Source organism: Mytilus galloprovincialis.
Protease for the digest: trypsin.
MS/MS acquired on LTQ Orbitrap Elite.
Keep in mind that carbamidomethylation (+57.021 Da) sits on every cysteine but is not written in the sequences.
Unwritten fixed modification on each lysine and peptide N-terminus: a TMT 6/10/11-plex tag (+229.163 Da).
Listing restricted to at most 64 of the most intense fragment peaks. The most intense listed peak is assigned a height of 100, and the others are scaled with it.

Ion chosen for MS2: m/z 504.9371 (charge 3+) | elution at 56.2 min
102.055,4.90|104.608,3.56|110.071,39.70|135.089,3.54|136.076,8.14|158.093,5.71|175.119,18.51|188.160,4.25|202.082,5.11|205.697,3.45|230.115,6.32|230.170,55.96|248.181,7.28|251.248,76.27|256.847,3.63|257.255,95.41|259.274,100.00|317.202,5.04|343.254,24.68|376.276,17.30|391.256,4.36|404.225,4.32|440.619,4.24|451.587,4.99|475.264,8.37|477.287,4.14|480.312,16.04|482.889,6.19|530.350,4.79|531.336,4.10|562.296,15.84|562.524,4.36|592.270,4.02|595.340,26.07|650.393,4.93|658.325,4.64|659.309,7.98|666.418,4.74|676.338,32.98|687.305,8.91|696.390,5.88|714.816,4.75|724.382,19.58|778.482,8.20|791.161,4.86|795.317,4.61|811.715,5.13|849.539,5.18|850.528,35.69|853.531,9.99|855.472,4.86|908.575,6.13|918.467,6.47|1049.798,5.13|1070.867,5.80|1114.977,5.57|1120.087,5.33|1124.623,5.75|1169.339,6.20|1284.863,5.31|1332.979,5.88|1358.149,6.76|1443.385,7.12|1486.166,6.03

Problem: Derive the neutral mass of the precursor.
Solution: Neutral mass: 1511.789 Da; formula: (m/z − 1.00728) × 3.

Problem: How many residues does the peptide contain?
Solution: Its length is 11 residues.

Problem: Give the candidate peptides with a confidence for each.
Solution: LHDEINSATQR
Confidence in the match: 99%

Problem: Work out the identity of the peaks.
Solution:
y1+: 175.119
y3+: 404.225
y4+: 475.264
y5+: 562.296
y6+: 676.338
y8+: 918.467
b1+: 343.254
b2+: 480.312
b3+: 595.340
b4+: 724.382
y1-NH3+: 158.093
y6-H2O+: 658.325
y6-NH3+: 659.309
a4+: 696.390
E immonium: 102.055
H immonium: 110.071
tag ion: 230.170

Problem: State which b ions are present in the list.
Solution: b1, b2, b3 and b4.

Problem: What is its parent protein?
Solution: Centriolin (MGAL_10B019106, A0A8B6DEI8), residues 1809 to 1819.

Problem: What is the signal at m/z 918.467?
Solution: The peak at m/z 918.467 belongs to y8+, i.e. the last 8 residues (EINSATQR), charge 1+.